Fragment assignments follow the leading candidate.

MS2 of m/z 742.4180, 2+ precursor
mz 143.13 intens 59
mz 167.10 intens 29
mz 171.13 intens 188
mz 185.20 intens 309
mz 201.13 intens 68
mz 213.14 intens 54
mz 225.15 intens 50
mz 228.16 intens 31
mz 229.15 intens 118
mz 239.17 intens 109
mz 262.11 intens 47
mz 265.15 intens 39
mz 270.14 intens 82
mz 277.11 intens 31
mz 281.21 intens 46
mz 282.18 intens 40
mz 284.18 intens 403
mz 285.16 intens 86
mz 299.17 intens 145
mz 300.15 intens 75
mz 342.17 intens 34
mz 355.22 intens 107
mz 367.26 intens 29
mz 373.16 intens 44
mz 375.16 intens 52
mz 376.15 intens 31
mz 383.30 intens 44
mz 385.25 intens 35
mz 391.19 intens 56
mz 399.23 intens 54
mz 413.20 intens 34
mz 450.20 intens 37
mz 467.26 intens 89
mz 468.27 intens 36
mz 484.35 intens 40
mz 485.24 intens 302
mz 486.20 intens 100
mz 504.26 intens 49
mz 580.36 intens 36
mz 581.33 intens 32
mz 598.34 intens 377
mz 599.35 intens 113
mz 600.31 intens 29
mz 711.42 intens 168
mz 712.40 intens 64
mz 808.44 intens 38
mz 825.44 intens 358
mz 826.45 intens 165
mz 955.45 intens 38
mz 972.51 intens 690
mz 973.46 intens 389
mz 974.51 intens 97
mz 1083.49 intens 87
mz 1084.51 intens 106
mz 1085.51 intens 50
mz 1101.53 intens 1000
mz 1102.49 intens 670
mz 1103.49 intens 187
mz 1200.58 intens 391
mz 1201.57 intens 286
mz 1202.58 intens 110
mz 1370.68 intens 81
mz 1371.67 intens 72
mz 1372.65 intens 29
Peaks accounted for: 185.20 -> y1 +R(+10); 299.17 -> y2 +N; 485.24 -> y3 +W; 598.34 -> y4 +L; 711.42 -> y5 +I; 825.44 -> y6 +N; 413.20 -> y6(2+); 972.51 -> y7 +F; 1101.53 -> y8 +E; 1200.58 -> y9 +V; 1370.68 -> y11 +GL; 171.13 -> b2 +LG; 284.18 -> b3 +L; 383.30 -> b4 +V; 167.10 -> y1-18; 281.21 -> y2-18; 467.26 -> y3-18; 580.36 -> y4-18; 808.44 -> y6-17; 955.45 -> y7-17; 1083.49 -> y8-18; 1084.51 -> y8-17; 143.13 -> a2; 355.22 -> a4; 484.35 -> a5; 486.20 -> y3 iso1; 599.35 -> y4 iso1; 712.40 -> y5 iso1; 826.45 -> y6 iso1; 973.46 -> y7 iso1; 1085.51 -> y8-17 iso1; 1102.49 -> y8 iso1; 1201.57 -> y9 iso1; 1371.67 -> y11 iso1
Putative peptide: LGLVEFNILWNR(+10)
Reliability: confident
Elemental formula: C64[13C]6H108N14[15N]4O17; Calculated monoisotopic mass: 1482.8223 Da; Bond coverage: 11 of 11; Protein's organism: Homo sapiens

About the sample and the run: Source organism: Homo sapiens. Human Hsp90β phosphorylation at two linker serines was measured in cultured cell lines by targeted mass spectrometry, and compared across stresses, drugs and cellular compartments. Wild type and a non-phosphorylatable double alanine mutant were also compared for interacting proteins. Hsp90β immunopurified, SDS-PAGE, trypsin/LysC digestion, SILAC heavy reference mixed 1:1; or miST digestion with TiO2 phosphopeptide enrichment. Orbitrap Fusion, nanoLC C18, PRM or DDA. Analysis was carried out on Orbitrap Fusion. Low-resolution MS/MS; allow 0.5 m/z on fragment masses.